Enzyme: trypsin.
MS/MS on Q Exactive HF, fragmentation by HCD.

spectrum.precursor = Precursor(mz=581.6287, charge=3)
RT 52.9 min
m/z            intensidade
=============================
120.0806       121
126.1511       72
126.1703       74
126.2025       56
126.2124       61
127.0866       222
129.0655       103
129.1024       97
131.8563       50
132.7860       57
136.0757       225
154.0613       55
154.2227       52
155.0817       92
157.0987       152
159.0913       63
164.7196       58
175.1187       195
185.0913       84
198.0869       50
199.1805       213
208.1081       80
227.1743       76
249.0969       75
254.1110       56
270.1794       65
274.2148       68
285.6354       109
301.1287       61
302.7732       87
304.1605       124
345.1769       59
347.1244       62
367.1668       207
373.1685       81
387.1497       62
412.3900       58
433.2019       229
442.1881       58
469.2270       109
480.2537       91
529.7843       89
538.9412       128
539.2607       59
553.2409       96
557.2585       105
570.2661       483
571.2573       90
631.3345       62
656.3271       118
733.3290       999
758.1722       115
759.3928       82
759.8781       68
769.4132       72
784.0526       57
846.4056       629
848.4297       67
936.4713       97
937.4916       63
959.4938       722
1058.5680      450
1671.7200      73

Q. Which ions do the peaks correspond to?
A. 175.1187 = y1 +R, 304.1605 = y2 +E, 433.2019 = y3 +E, 570.2661 = y4 +H, 285.6354 = y4^2, 733.3290 = y5 +Y, 367.1668 = y5^2, 846.4056 = y6 +I, 959.4938 = y7 +L, 480.2537 = y7^2, 1058.5680 = y8 +V, 529.7843 = y8^2, 759.3928 = y13^2, 538.9412 = y14^3 +P, 129.0655 = b2 +AG, 553.2409 = y4-NH3, 208.1081 = b3-H2O, 127.0866 = internal-GP-CO, 155.0817 = internal-GP, 157.0987 = internal-PS-CO, 185.0913 = internal-PS, 199.1805 = internal-LI-CO, 227.1743 = internal-LI, 270.1794 = internal-GIV, 301.1287 = internal-YH, 373.1685 = internal-SDGI, 387.1497 = internal-PSSD, 557.2585 = internal-PSSDGI, 136.0757 = Y immonium

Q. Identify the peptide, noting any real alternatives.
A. AGPSSDGIVLIYHEER [99%]